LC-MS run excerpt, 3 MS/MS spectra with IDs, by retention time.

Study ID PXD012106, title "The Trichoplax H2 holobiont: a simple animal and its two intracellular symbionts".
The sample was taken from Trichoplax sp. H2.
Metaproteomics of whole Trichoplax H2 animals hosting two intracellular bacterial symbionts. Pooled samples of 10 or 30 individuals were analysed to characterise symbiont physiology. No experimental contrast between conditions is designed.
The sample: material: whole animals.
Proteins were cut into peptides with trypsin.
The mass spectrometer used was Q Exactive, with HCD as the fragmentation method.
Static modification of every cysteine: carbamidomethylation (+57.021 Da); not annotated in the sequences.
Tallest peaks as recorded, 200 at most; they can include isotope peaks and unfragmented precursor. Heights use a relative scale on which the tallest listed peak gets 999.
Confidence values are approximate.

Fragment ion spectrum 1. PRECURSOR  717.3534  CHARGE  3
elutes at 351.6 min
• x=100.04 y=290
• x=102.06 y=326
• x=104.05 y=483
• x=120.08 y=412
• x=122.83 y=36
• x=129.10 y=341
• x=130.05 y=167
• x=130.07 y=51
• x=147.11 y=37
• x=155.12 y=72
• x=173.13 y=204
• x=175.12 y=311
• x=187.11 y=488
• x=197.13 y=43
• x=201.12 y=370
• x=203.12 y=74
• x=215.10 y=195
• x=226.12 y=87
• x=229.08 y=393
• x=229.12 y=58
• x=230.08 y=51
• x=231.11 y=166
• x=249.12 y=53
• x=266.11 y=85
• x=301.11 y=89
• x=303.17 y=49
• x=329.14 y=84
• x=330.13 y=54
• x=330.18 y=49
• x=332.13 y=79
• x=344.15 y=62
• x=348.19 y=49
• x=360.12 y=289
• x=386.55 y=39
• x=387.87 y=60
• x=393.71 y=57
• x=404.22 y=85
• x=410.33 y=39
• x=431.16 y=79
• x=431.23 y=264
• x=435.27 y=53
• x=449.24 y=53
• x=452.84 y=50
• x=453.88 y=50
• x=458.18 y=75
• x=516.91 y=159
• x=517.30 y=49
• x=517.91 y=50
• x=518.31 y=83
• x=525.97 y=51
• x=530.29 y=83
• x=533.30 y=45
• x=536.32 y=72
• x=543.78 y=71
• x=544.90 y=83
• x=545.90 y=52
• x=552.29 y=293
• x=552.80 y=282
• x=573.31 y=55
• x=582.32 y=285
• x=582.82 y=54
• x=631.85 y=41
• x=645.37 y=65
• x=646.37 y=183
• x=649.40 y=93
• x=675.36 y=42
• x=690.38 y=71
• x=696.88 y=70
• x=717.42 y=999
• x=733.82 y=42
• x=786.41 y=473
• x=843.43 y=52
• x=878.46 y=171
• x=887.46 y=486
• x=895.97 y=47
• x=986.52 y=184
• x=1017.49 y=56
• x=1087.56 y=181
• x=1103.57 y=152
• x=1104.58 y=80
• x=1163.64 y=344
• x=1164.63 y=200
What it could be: {"[+42.0106]-GEMANDVEVPTFKGEGTKAK": "90%"}
Modified residues: acetylation on the N-terminus | Chemical formula: C92H148N24O33S | Protein: SCP2 domain-containing protein (TRIADDRAFT_59382, B3S4X5) | Location: 2-21 | Measured neutral mass: 2149.038 Da
Peak annotations: 100.04 b1 | 102.06 E immonium | 104.05 M immonium | 120.08 F immonium | 129.10 y1-18 | 147.11 y1 | 201.12 y2-17 | 229.08 b2 | 301.11 internal-AND | 329.14 internal-NDV | 332.13 a3 | 344.15 internal-DVE | 360.12 b3 | 431.16 b4 | 458.18 internal-NDVE | 573.31 y11-18^2 | 582.32 y11^2 | 582.82 y11^2 M+1 | 631.85 y12^2 | 690.38 y7 | 887.46 y17-17^2 | 895.97 y17^2 | 1017.49 y19-17^2 | 1163.64 y11
Another precursor seems to contribute: SLFTVTPGSEQIR/2 at m/z 717.88, with 175.12 y1 | 348.19 b3 | 449.24 b4 | 786.41 y7 | 986.52 y9

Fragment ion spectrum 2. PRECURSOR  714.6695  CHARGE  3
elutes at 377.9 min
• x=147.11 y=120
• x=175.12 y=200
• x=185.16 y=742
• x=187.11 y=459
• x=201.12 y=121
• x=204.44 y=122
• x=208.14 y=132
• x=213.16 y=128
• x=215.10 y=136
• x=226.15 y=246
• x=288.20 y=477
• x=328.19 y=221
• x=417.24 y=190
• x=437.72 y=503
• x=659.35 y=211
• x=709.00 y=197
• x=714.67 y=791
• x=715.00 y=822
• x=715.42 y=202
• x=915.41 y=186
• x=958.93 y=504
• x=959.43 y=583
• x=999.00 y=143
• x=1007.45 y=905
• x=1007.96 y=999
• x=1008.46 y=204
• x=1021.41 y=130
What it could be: {"KPSSFMTTICDERGDELR": "90%"}
Modified residues: only the fixed ones | Chemical formula: C88H144N26O32S2 | Protein: ATP-citrate synthase (TRIADDRAFT_22398, B3RQH9) | Location: 822-839 | Measured neutral mass: 2140.987 Da
Peak annotations: 175.12 y1 | 208.14 b2-18 | 226.15 b2 | 288.20 y2 | 417.24 y3 | 437.72 y7^2 | 709.00 parent-17^3 | 714.67 parent^3 | 715.00 parent^3 M+1 | 915.41 y15^2 | 958.93 y16^2 | 1007.45 y17^2 | 1007.96 y17^2 M+1 | 1008.46 y17^2 M+2

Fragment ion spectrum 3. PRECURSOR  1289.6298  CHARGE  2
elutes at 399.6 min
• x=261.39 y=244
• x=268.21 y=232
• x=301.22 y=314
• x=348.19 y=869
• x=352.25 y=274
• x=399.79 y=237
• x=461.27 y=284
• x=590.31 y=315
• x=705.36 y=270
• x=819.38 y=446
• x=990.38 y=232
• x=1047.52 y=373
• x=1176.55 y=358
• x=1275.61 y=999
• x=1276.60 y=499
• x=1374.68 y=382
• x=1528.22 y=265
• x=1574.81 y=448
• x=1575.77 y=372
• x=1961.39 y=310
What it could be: {"LGIQNSDEFSLVVEEVNDEISNK": "90%"}
Modified residues: none | Chemical formula: C110H176N28O43 | Protein: FERM domain-containing protein (TRIADDRAFT_19795, B3RHY4) | Location: 101-123 | Measured neutral mass: 2577.245 Da
Peak annotations: 348.19 y3 | 461.27 y4 | 590.31 y5 | 819.38 y7 | 1176.55 y10 | 1275.61 y11 | 1276.60 y11 M+1 | 1374.68 y12 | 1574.81 y14